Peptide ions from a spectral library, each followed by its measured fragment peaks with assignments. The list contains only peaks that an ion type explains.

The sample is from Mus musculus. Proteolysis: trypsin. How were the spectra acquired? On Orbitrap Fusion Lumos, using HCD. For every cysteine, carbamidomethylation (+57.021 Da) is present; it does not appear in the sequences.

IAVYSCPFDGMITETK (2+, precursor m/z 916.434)
mz: 133.043 rel: 6.8 id: Imm-C(cam)
mz: 136.075 rel: 15.8 id: Imm-Y
mz: 157.134 rel: 9.2 id: a2
mz: 185.128 rel: 62.5 id: b2
mz: 235.143 rel: 8.6 id: int(VY-CO)
mz: 248.161 rel: 13.8 id: y2
mz: 263.138 rel: 9.4 id: int(VY)
mz: 284.197 rel: 35.9 id: b3
mz: 478.254 rel: 10.2 id: y4
mz: 591.335 rel: 9.7 id: y5
mz: 649.796 rel: 10.8 id: y11++
mz: 779.397 rel: 26.6 id: y7
mz: 894.416 rel: 10.5 id: y8
mz: 1138.544 rel: 100.0 id: y10
mz: 1298.578 rel: 26.2 id: y11
mz: 1385.609 rel: 38.9 id: y12
mz: 1548.668 rel: 24.7 id: y13
Confidence: near certain, 99%

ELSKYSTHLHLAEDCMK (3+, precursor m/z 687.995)
mz: 129.102 rel: 100.0 id: y1-H2O
mz: 147.112 rel: 40.9 id: y1
mz: 215.139 rel: 95.1 id: a2
mz: 216.135 rel: 38.7 id: int(SK)
mz: 330.163 rel: 24.8 id: b3
mz: 502.221 rel: 73.7 id: y8++
mz: 607.288 rel: 36.9 id: y15+++
mz: 681.993 rel: 71.3 id: parent-H2O+++
mz: 721.333 rel: 31.9 id: y12++
mz: 721.830 rel: 44.9 id: y12++ M+1
mz: 753.286 rel: 42.4 id: y6
mz: 802.864 rel: 65.0 id: y13++
mz: 803.366 rel: 73.1 id: y13++ M+1
mz: 804.397 rel: 34.0 id: b14-NH3++
mz: 866.372 rel: 96.6 id: y7
mz: 910.422 rel: 47.6 id: y15++
mz: 1003.436 rel: 75.7 id: y8
mz: 1059.550 rel: 32.2 id: b9
mz: 1116.525 rel: 28.6 id: y9
Confidence: near certain, 99%

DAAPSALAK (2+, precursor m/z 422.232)
mz: 129.102 rel: 24.1 id: y1-H2O
mz: 147.113 rel: 12.2 id: y1
mz: 159.077 rel: 72.8 id: a2
mz: 187.071 rel: 100.0 id: b2
mz: 218.150 rel: 9.2 id: y2
mz: 240.134 rel: 11.8 id: int(AAP)
mz: 256.129 rel: 17.7 id: int(APS)
mz: 258.109 rel: 9.0 id: b3
mz: 293.682 rel: 43.7 id: y6++
mz: 369.212 rel: 16.1 id: int(PSAL)
mz: 440.251 rel: 11.3 id: int(PSALA)
mz: 489.300 rel: 15.7 id: y5
mz: 586.355 rel: 70.2 id: y6
mz: 657.394 rel: 24.0 id: y7
Confidence: near certain, 99%